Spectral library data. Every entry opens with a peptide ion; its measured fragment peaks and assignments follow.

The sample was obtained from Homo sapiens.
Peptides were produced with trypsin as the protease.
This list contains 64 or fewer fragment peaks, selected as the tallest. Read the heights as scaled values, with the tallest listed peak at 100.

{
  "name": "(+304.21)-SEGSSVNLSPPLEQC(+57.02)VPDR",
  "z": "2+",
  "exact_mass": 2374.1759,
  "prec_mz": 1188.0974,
  "mz_array": [112.087, 116.071, 158.092, 173.149, 175.119, 230.113, 230.170, 232.177, 273.119, 305.214, 308.197, 327.166, 340.187, 364.252, 370.172, 387.199, 392.246, 437.239, 486.267, 493.295, 521.289, 565.297, 578.311, 634.318, 637.348, 646.298, 665.343, 697.333, 724.380, 725.329, 734.362, 752.374, 756.345, 774.356, 796.403, 823.450, 824.391, 833.432, 851.442, 903.399, 911.430, 937.490, 965.486, 1016.486, 1036.476, 1050.573, 1078.570, 1113.534, 1137.602, 1147.592, 1165.601, 1193.570, 1210.589, 1297.621, 1410.706, 1524.742, 1525.750, 1624.818, 1711.861, 1798.887, 1855.908, 2216.062, 2221.072, 2358.175],
  "intensity_array": [7, 9, 7, 6, 100, 6, 41, 9, 4, 23, 8, 5, 5, 13, 25, 50, 48, 22, 11, 12, 37, 16, 19, 9, 13, 12, 32, 7, 13, 15, 15, 48, 5, 37, 12, 17, 15, 12, 28, 10, 5, 8, 62, 5, 19, 9, 28, 16, 8, 16, 37, 14, 89, 31, 9, 10, 30, 9, 8, 5, 15, 5, 9, 13],
  "ion": ["imm. R-NH3", "", "y1-NH3", "", "y1", "", "", "", "y2-NH3", "tag ion", "int. PPL", "", "int. PLE", "a1", "y3-NH3", "y3", "b1", "int. PPLE", "y4", "a2", "b2", "int. PPLEQ", "b3", "", "a4", "y5", "b4", "", "a5", "int. PPLEQC(+57.02)", "b5-H2O", "b5", "y6-H2O", "y6", "", "a6", "", "b6-H2O", "b6", "y7", "", "a7", "b7", "y8", "", "a8", "b8", "y9", "a9", "b9-H2O", "b9", "y10-NH3", "y10", "y11", "y12", "y13", "", "", "", "", "", "", "", ""]
}
Conf.: 99%